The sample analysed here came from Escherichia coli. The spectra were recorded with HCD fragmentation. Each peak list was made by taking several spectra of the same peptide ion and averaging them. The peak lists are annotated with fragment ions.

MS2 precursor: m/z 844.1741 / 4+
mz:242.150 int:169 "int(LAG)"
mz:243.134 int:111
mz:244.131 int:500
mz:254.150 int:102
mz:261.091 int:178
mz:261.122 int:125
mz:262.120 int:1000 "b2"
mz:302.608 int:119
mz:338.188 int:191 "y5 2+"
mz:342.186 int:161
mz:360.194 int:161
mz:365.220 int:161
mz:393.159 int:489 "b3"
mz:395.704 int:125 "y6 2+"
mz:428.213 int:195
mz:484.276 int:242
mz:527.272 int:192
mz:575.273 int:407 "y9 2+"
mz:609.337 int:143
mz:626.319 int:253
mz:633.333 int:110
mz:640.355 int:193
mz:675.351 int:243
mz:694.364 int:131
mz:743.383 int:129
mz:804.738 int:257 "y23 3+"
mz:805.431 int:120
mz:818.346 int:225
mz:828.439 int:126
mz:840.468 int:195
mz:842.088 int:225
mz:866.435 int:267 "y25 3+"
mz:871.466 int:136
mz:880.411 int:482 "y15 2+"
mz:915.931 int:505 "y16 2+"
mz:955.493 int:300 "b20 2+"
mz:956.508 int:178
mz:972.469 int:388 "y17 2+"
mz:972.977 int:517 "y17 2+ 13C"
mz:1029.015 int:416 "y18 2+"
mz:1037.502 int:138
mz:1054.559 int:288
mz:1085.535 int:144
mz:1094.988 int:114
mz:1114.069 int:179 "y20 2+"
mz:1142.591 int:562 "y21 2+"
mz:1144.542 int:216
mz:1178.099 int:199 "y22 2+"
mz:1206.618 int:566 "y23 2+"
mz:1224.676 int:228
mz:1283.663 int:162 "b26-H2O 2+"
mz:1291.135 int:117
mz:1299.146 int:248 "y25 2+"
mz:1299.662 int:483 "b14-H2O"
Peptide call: FNMLASIGQGAGGLLLAGHTDTVPFDDGRWTR
How sure: very high, 99%
Modifications: none; Chemical formula: C149H229N43O45S; Theoretical neutral mass: 3372.6673 Da; Explained intensity: 57%; Source protein: Acetylornithine deacetylase (argE, P23908); Residues: 62-93; Taxon: Escherichia coli